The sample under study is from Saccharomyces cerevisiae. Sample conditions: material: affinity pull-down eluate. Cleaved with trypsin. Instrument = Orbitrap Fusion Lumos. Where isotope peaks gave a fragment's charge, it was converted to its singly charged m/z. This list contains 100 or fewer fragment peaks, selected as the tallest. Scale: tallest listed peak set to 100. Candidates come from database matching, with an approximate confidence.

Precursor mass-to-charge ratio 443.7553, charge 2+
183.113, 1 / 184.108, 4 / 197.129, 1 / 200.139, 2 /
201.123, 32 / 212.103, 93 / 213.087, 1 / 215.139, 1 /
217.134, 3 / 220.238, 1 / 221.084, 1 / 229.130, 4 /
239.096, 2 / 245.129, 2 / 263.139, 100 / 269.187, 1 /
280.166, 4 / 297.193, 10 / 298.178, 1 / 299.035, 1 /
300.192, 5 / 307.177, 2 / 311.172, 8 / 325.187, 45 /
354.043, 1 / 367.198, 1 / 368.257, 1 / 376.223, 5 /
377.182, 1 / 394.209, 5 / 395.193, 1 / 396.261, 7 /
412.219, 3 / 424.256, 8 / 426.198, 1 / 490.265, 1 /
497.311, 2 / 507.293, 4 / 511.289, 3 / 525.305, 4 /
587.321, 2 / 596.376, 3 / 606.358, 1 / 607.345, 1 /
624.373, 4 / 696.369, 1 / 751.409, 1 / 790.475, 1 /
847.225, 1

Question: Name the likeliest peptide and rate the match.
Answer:
- SLVPNIPF (99%)

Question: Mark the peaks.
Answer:
b2-H2O 183.11
b2 201.12
y2-H2O 245.13
y2 263.14
b3 300.19
int(VPN) 311.17
int(PNI) 325.19
y3 376.22
int(LVPN) 424.26
y4 490.27
b5 511.29
y5 587.32
a6 596.38
b6-H2O 606.36
b6-NH3 607.35
b6 624.37